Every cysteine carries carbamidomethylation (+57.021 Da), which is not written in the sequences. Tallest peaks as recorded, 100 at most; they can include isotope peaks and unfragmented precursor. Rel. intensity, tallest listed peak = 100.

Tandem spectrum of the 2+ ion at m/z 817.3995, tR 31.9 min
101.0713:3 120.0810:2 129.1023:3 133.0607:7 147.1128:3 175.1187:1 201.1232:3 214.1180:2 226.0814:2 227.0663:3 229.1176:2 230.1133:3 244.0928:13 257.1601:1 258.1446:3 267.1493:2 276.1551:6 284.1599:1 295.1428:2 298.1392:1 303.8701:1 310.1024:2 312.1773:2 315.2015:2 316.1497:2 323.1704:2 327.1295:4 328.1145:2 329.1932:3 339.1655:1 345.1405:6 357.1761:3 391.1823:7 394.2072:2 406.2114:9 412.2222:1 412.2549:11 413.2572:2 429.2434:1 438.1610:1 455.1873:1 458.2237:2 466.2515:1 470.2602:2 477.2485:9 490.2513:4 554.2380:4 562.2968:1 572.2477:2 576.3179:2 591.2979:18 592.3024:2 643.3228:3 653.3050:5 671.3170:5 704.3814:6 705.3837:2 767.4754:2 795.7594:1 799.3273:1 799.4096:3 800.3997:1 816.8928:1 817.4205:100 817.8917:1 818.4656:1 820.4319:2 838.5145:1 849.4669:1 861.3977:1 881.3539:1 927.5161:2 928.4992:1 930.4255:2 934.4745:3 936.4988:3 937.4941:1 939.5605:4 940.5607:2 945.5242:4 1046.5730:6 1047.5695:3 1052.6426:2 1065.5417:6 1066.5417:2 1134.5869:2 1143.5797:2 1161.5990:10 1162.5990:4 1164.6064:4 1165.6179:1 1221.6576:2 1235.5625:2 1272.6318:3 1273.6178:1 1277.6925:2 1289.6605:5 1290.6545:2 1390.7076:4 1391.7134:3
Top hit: DQTQDTQLITVDEK (confidence 0.99)
Elemental formula: C67H112N18O29; Calculated monoisotopic mass: 1632.7843 Da; Bond coverage: 11 of 13; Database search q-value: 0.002; From protein: NADH dehydrogenase [ubiquinone] iron-sulfur protein 4, mitochondrial (NDUFS4, O43181); Position in protein: 45-58; Organism: Homo sapiens; Termini: one end was not made by the enzyme; Stretches of unproven order: D1-Q2, Q7-L8
Interpreted peaks:
147.11	y1
276.16	y2
391.18	y3
490.25	y4
591.30	y5
704.38	y6
945.52	y8
1046.57	y9
1161.60	y10
1289.66	y11
1390.71	y12
244.09	b2
345.14	b3
129.10	y1-H2O
258.14	y2-H2O
927.52	y8-H2O
928.50	y8-NH3
1143.58	y10-H2O
1272.63	y11-NH3
226.08	b2-H2O
227.07	b2-NH3
327.13	b3-H2O
328.11	b3-NH3
455.19	b4-H2O
799.33	b7-H2O
201.12	internal TV
230.11	internal QT
298.14	internal TVD-H2O
316.15	internal TVD
458.22	internal DTQL
101.07	Q immonium
592.30	y5 13C
705.38	y6 13C
1047.57	y9 13C
1162.60	y10 13C
1290.65	y11 13C
1391.71	y12 13C

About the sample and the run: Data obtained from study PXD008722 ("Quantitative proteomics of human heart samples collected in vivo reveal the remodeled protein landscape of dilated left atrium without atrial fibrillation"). Sample species: Homo sapiens. Conditions of this sample: material: right atrium biopsy; clinical group: mitral valve regurgitation; fraction: 7. The enzyme used for digestion was trypsin. Acquisition: HCD on Q Exactive.